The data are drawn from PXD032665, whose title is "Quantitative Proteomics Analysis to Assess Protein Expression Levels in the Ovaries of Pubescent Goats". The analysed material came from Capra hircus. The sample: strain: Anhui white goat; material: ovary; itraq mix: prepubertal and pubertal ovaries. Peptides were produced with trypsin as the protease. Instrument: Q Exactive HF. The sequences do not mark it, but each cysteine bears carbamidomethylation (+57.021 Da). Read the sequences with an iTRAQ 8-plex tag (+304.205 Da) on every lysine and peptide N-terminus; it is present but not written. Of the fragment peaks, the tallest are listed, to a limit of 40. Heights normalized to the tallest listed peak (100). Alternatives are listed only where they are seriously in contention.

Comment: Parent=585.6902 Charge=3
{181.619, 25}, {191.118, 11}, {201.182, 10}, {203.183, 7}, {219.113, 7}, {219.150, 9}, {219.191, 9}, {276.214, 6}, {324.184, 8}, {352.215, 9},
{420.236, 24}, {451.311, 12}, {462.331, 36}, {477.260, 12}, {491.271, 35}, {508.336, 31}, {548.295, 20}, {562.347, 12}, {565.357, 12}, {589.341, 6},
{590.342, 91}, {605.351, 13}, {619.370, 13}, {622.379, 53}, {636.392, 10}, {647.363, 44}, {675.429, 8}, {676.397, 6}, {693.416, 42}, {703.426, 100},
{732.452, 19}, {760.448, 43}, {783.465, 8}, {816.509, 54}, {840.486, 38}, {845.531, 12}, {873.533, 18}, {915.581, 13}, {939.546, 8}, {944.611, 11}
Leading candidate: no confident match
Measured neutral mass: 1754.049 Da